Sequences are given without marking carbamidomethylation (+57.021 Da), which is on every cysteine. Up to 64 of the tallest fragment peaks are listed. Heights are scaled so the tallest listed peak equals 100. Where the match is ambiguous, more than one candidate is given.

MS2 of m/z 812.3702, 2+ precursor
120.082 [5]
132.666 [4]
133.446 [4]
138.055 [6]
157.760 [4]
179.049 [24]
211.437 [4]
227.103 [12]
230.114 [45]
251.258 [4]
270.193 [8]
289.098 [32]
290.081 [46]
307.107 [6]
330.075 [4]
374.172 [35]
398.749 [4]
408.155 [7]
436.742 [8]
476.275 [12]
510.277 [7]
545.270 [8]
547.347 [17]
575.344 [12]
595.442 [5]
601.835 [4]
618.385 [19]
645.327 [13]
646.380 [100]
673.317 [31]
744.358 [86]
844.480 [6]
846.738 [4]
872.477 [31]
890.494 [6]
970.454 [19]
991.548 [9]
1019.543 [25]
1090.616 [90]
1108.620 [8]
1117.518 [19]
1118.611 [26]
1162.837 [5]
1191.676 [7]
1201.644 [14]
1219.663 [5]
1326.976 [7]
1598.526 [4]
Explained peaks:
- imm(F), 120.082
- y1, 179.049
- int. PE, 227.103
- int. TQ, 230.114
- b2, 270.193
- y2-18, 289.098
- y2-17, 290.081
- y2, 307.107
- int. PEF, 374.172
- y3, 408.155
- b8-98(2+), 436.742
- b4-98, 476.275
- b9-98(2+), 510.277
- b5-98, 575.344
- a5, 645.327
- b6-98, 646.380
- b5, 673.317
- b6, 744.358
- b8-98, 872.477
- b8, 970.454
- b9-98, 1019.543
- b9, 1117.518
- b10-98, 1118.611
- b11-98, 1219.663
Putative peptide: RLS(ph)HVAPEFVTQC (99%)
Modifications: phosphorylation on S3
Formula: C67H107N20O23PS
Theoretical neutral mass: 1622.7276 Da
Share of listed intensity explained: 71%
Bond coverage: 8 of 12
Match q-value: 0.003
Protein: non-specific serine/threonine protein kinase (A0A913YCT5)
Species: Exaiptasia diaphana
Observed mass: 1622.726 Da
Specificity: one end was not made by the enzyme
Residues the ladder does not order: R1-L2, S3-V5, P7-E8

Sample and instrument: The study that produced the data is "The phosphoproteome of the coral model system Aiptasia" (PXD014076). The specimen is from Exaiptasia diaphana. Recorded for this sample: material: whole anemones; extract: TiO2 phosphopeptide enrichment after high pH fractionation. Peptides were produced with trypsin as the protease. The software merged each recognised isotope cluster into one peak at charge 1.